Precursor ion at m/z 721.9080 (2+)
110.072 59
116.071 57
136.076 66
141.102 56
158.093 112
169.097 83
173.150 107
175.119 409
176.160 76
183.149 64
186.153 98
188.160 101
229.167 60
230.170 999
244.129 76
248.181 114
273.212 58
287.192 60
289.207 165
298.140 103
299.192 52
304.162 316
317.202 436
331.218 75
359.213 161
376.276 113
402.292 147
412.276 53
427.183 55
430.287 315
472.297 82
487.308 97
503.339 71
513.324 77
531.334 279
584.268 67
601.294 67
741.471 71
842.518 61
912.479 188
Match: [TMT6plex]-SLTPITPAEER - 99%
Modifications: a TMT 6/10/11-plex tag on the N-terminus | Chemical formula: C60[13C]4H108N15[15N]O21 | Cleavages seen: 7 of 10 | Protein match: Sulfolipid biosynthesis protein (SQD1, R1D6P9) | Location: 103-113 | Measured neutral mass: 1441.801 Da | Termini: one end was not made by the enzyme | Stretches of unproven order: P4-I5, P7-E9
Fragment assignments: 175.119 = y1, 304.162 = y2, 601.294 = y5, 912.479 = y8, 317.202 = b1, 430.287 = b2, 531.334 = b3, 741.471 = b5, 842.518 = b6, 158.093 = y1-17, 584.268 = y5-17, 412.276 = b2-18, 513.324 = b3-18, 289.207 = a1, 402.292 = a2, 503.339 = a3, 141.102 = PA-28 internal, 169.097 = PA internal, 298.140 = PAE internal, 427.183 = PAEE internal, 230.170 = whole tag

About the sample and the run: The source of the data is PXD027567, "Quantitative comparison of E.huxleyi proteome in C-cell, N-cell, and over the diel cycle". The sample material stems from Emiliania huxleyi. The enzyme used for digestion was trypsin. Fragmentation: HCD; instrument: Q Exactive HF.